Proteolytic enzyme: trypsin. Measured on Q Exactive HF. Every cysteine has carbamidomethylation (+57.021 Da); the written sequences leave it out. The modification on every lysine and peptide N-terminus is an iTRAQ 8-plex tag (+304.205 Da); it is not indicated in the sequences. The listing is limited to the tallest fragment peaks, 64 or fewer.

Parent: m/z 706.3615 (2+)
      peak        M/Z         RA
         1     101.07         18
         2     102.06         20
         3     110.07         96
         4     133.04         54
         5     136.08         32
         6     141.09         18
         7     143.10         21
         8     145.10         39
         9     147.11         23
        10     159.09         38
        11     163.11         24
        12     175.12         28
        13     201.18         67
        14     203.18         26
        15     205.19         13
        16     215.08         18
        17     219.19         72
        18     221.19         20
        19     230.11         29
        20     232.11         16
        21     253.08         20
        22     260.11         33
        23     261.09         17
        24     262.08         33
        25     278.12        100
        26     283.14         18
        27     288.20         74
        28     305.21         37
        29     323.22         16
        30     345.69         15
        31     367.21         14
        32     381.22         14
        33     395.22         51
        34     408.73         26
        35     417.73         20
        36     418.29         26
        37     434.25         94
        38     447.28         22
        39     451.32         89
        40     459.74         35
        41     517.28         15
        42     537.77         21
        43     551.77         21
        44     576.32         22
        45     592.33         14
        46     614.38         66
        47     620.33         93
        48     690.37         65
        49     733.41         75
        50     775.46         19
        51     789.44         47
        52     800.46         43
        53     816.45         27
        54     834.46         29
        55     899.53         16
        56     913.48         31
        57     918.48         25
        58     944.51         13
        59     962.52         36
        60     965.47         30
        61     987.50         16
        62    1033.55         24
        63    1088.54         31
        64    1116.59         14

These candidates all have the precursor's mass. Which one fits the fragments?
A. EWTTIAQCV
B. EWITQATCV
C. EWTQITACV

B fits best.

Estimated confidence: firm
Peak assignments: y2 278.12, b1 434.25, b2 620.33, b3 733.41, imm C(cam) 133.04, imm W 159.09, whole tag 305.21, b5 962.52, y2-H2O 260.11, b4 834.46, b4-H2O 816.45, b6 1033.55, imm E 102.06, imm Q 101.07, a2 592.33, b7-H2O 1116.59, b5-H2O 944.51